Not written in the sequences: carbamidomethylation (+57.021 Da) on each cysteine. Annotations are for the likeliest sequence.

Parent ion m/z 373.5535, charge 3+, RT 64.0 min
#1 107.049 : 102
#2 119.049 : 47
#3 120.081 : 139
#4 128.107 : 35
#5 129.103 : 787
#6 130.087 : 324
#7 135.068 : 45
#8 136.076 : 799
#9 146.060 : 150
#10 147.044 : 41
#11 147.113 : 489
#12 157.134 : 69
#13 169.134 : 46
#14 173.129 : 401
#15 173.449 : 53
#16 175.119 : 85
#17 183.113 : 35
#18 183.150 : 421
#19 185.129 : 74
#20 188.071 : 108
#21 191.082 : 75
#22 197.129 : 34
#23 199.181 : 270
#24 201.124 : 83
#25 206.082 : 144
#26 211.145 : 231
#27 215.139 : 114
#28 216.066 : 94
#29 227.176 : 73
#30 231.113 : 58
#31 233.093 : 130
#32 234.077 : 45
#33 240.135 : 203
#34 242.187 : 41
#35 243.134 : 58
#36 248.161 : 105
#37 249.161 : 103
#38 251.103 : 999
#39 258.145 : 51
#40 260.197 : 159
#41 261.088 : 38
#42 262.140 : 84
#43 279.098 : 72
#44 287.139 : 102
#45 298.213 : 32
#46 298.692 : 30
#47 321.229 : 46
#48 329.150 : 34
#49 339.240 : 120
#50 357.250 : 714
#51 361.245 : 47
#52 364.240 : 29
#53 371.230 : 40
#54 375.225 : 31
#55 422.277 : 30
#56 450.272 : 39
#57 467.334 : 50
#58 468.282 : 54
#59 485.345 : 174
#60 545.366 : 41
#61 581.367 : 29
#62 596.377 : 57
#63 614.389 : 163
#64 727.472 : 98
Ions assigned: y1 +K at 147.113 | y2 +I at 260.197 | y3 +P at 357.250 | y4 +K at 485.345 | y5 +E at 614.389 | y6 +L at 727.472 | y6^2+ at 364.240 | b2 +DY at 279.098 | y1-H2O at 129.103 | y1-NH3 at 130.087 | y2-H2O at 242.187 | y3-H2O at 339.240 | y4-H2O at 467.334 | y5-H2O at 596.377 | y5-H2O^2+ at 298.692 | b2-H2O at 261.088 | a2 at 251.103 | int. PI-CO at 183.150 | int. LL-CO at 199.181 | int. PI at 211.145 | int. LE-CO at 215.139 | int. LL at 227.176 | int. EK-H2O at 240.135 | int. LE at 243.134 | int. EK at 258.145 | int. LEK at 371.230 | int. LEKP at 468.282 | immonium Y at 136.076
Best match: DYLLEKPIK
Confidence: 50%
Not ruled out: DYLLEKPLK, 50%
The I/L forms fit the peaks equally well.
Precursor neutral mass: 1117.639 Da

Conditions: The sample was obtained from Fusobacterium nucleatum subsp. nucleatum ATCC 23726. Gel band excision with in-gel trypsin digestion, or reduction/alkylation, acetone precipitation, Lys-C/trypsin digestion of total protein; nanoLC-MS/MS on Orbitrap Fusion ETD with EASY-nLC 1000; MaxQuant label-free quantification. Experimental condition: strain: ATCC 23726; material: cells; genome: NZ_CP028109.1. The sample was digested using trypsin. The instrument was Orbitrap Fusion, and the fragmentation method was HCD.